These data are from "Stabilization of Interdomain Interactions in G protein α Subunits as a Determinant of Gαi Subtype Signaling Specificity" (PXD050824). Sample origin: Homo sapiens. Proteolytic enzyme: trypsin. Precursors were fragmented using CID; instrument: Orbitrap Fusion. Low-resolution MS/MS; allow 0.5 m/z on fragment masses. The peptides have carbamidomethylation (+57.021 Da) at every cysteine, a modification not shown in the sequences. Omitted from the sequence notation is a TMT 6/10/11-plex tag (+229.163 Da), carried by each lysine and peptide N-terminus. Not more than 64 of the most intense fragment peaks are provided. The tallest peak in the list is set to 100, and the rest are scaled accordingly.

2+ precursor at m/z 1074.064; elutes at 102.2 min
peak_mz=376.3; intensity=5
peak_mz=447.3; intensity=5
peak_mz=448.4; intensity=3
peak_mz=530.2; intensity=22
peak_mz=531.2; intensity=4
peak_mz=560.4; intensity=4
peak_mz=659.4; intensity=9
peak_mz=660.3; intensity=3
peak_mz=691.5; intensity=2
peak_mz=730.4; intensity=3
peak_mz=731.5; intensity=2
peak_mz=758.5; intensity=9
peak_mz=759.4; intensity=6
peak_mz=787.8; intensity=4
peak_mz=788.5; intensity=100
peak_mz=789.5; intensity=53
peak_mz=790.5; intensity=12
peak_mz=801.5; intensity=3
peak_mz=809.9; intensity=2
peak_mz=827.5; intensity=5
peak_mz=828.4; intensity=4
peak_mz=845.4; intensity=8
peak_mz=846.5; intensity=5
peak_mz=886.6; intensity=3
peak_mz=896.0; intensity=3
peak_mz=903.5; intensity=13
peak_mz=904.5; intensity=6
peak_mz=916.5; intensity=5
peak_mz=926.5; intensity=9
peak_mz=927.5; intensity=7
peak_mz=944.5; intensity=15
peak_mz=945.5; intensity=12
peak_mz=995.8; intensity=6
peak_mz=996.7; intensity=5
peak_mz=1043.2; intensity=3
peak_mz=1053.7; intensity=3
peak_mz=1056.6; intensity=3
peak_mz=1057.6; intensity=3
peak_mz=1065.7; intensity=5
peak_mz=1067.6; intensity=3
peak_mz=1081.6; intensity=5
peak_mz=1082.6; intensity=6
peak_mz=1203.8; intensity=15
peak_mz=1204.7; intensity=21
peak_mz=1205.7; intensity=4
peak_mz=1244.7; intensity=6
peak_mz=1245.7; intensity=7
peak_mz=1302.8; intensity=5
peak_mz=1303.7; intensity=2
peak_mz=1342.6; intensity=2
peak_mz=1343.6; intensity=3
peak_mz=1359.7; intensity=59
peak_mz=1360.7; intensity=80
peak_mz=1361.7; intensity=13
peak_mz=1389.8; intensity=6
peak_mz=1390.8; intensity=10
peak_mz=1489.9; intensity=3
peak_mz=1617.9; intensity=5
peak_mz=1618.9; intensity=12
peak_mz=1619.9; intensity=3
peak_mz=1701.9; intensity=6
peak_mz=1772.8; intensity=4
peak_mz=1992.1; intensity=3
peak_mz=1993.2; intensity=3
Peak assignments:
- y1+, 376.3
- y2+, 447.3
- y3+, 560.4
- y4+, 691.5
- y5+, 788.5
- y6+, 903.5
- y8+, 1203.8
- y9+, 1302.8
- y10+, 1389.8
- y12+, 1617.9
- b3+, 530.2
- b4+, 659.4
- b5+, 758.5
- b6+, 845.4
- b7+, 944.5
- b8+, 1081.6
- b9+, 1244.7
- b10+, 1359.7
- y14-NH3+, 1772.8
- b6-H2O+, 827.5
- b7-H2O+, 926.5
- b10-NH3+, 1342.6
- a5+, 730.4
- a7+, 916.5
- a8+, 1053.7
- b3+ isotope, 531.2
- b4+ isotope, 660.3
- b5+ isotope, 759.4
- y5+ isotope, 789.5
- b6+ isotope, 846.5
- y6+ isotope, 904.5
- b7+ isotope, 945.5
- y9+ isotope, 1303.7
Possible sequences:
* QGDEVSVHYDPMIAK - very high
Modified residues: only the fixed ones; Chemical formula: C89[13C]8H153N21[15N]2O29S; Calculated monoisotopic mass: 2146.1134 Da; Share of listed intensity explained: 63%; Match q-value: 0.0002; Taxon: Homo sapiens; Precursor neutral mass: 2146.113 Da; Residues the ladder does not order: Q1-D3